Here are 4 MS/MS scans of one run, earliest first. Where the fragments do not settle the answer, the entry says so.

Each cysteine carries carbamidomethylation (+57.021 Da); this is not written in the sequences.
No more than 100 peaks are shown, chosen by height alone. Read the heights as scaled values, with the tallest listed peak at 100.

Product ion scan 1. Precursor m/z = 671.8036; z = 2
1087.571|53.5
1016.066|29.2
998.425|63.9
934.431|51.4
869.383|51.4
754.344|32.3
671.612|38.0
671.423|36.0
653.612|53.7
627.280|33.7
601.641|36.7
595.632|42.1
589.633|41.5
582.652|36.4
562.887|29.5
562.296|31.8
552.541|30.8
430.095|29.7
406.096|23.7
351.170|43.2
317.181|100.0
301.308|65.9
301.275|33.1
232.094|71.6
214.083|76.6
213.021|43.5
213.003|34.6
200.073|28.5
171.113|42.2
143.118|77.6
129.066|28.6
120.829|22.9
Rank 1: SSGIEN[Deamidated]GAFQGM[Oxidation]K (favoured, 65%) / SSGIENGAFQ[Deamidated]GM[Oxidation]K (outside chance, 25%)
The doubt is over which residue is modified.
Peak assignments under the best match: 214.08 -> b3-H2O+, 232.09 -> b3+, 351.17 -> y3+, 562.30 -> y5-CH4SO+, 869.38 -> y8+, 934.43 -> y9-CH4SO+, 998.43 -> y9+

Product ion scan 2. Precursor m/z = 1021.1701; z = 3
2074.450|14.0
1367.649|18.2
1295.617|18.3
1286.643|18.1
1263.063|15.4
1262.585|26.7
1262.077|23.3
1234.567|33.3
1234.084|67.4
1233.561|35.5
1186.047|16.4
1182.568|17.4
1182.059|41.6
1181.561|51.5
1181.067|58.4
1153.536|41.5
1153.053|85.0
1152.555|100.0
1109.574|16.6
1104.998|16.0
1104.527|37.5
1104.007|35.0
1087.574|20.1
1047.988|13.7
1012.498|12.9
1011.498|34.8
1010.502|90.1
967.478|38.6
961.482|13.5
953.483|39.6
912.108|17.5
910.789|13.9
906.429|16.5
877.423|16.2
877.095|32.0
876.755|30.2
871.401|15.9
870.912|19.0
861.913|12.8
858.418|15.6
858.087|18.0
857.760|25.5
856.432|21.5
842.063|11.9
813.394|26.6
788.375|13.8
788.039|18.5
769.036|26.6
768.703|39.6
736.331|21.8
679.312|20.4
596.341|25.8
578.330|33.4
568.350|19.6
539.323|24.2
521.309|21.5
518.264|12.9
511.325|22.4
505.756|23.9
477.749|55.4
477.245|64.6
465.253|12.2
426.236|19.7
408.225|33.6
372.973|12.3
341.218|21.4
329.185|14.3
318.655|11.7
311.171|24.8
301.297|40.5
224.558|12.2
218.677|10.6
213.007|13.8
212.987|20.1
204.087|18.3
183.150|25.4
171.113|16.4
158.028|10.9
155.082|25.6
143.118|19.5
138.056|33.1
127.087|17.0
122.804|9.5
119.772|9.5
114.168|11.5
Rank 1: no reliable match

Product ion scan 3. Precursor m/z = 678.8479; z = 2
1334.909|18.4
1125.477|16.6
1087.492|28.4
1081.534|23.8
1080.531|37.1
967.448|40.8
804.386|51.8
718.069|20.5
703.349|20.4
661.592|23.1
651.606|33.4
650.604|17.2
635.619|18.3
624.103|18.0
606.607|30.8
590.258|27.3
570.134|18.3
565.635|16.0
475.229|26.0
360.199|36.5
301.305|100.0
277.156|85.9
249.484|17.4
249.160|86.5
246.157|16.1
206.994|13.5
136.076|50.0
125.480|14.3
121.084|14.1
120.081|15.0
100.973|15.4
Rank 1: IYLYTLN[Deamidated]DNAR (secure, 98%)
Peak assignments: 136.08 -> imm(Y), 246.16 -> y2+, 249.16 -> a2+, 277.16 -> b2+, 360.20 -> y3+, 475.23 -> y4+, 590.26 -> y5+, 703.35 -> y6+, 804.39 -> y7+, 967.45 -> y8+, 1080.53 -> y9+, 1081.53 -> y9+ isotope

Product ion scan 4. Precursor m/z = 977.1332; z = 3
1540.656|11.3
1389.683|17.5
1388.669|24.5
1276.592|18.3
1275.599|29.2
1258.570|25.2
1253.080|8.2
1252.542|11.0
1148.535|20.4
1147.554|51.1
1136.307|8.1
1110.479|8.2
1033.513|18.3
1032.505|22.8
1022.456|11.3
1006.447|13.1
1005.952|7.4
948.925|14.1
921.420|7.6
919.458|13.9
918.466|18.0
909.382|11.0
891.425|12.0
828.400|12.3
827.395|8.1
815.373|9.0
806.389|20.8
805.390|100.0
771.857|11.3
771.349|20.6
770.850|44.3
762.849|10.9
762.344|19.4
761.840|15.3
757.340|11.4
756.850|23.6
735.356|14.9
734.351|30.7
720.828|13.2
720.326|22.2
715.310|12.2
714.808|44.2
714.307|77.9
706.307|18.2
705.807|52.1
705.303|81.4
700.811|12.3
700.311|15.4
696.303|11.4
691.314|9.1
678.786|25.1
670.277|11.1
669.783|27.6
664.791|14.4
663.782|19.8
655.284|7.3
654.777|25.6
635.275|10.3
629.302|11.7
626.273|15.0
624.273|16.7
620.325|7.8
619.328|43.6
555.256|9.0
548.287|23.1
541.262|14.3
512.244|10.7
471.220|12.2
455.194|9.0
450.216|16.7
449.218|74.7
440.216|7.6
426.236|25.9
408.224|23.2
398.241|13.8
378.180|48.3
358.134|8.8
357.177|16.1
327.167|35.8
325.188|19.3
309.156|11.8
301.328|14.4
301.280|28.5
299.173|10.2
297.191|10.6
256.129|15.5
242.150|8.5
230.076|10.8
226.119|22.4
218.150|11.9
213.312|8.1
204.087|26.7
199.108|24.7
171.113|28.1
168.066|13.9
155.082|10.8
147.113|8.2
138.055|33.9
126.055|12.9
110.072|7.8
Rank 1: TPGAVN[Deamidated]ACHLSCSALLQDNIADAVACAK with an M+1 precursor (probable, 90%)
Peak assignments: 110.07 -> imm(H), 147.11 -> y1+, 155.08 -> internal PG, 171.11 -> a2+, 199.11 -> b2+, 218.15 -> y2+, 226.12 -> internal PGA, 230.08 -> internal DN, 242.15 -> internal LQ, 256.13 -> b3+, 299.17 -> a4+, 309.16 -> b4-H2O+, 325.19 -> internal PGAV, 327.17 -> b4+, 357.18 -> internal LQD, 358.13 -> internal QDN, 378.18 -> y3+, 398.24 -> a5+, 408.22 -> b5-H2O+, 426.24 -> b5+, 440.22 -> internal PGAVN[Deamidated], 449.22 -> y4+, 455.19 -> b9++, 471.22 -> internal LQDN, 541.26 -> b6+, 548.29 -> y5+, 555.26 -> b11++, 619.33 -> y6+, 626.27 -> b12-H2O++, 629.30 -> y12-H2O++, 635.28 -> b12++, 669.78 -> b13-H2O++, 678.79 -> b13++, 705.30 -> b14-H2O++, 705.81 -> b14-H2O++ isotope, 706.31 -> b14-H2O++ 2nd isotope, 714.31 -> b14++, 714.81 -> b14++ isotope, 715.31 -> b14++ 2nd isotope, 734.35 -> y7+, 735.36 -> y7+ isotope, 761.84 -> b15-H2O++, 762.34 -> b15-NH3++, 762.85 -> b15-NH3++ isotope, 770.85 -> b15++, 771.35 -> b15++ isotope, 771.86 -> b15++ 2nd isotope, 805.39 -> y8+, 806.39 -> y8+ isotope, 827.40 -> b16++, 891.43 -> b17++, 909.38 -> b9+, 918.47 -> y9+, 948.93 -> b18++, 1005.95 -> b19++, 1006.45 -> b19++ isotope, 1032.51 -> y10+, 1033.51 -> y10+ isotope, 1147.55 -> y11+, 1258.57 -> y12-NH3+, 1275.60 -> y12+, 1276.59 -> y12+ isotope, 1388.67 -> y13+, 1389.68 -> y13+ isotope

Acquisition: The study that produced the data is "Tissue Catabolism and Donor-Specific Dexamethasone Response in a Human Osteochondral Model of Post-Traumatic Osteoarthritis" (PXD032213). The origin of the sample is Homo sapiens. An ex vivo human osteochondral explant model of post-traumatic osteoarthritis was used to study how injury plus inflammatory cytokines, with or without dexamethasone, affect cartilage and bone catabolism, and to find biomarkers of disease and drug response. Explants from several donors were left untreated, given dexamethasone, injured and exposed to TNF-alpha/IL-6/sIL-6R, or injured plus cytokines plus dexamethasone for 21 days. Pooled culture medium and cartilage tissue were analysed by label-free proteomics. Sample conditions: material: articular cartilage; clinical group: normal (Collins grade 0-1); treatment: no treatment; time: 21 days culture; medium: low-glucose phenol red-free DMEM. Peptides were generated by digestion with trypsin. The mass spectrometer used was Q Exactive HF-X, with HCD as the fragmentation method.